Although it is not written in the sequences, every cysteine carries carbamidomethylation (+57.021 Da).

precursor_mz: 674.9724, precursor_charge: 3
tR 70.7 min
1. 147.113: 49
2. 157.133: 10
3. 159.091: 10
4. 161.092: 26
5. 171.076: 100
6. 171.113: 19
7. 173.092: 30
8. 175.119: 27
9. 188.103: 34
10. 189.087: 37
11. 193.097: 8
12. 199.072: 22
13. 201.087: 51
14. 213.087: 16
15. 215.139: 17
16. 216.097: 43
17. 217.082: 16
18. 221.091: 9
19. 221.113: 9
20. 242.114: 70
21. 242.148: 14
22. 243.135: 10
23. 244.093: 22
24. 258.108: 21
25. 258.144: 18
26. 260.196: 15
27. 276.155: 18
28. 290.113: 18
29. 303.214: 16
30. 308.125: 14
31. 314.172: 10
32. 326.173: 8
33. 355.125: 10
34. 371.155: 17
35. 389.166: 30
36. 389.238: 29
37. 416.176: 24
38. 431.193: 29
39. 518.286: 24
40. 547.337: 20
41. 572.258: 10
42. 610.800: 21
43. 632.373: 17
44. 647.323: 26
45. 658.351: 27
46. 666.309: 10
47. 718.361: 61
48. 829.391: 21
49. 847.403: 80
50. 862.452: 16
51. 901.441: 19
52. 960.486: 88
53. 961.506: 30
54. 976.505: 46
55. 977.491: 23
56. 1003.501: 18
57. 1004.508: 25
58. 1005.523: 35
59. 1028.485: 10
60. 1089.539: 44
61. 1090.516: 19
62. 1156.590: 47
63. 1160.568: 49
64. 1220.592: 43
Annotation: 147.113 y1 +K, 303.214 y2 +R, 547.337 y4 +MI, 862.452 y6 +WE, 976.505 y8 +GG, 1220.592 y10 +PM[+15.9949], 610.800 y10(2+), 216.097 b2 +NT, 1156.590 y10-CH4SO, 666.309 y11-NH3(2+), 199.072 b2-NH3, 188.103 a2, 159.091 W immonium
Best candidate: NTSEQDQPM[+15.9949]GGWEMIRK, 90%
PTMs: oxidation on M9; Calculated mass: 2021.8935 Da; Mass error: +0.9 ppm; Bonds covered: 7 of 16; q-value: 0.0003; From protein: Lamin-B1 (LMNB1, P20700); Observed mass: 2021.895 Da; Order taken from the database: N1-T2, S3-Q7, P8-M9, W12-E13, M14-I15

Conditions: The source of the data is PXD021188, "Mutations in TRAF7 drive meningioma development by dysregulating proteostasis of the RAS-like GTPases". The sample comes from Homo sapiens. Sample conditions: material: primary meningeal cells; extract: tryptic digest, total proteome. Proteins were proteolysed with trypsin. Acquisition instrument: Q Exactive HF.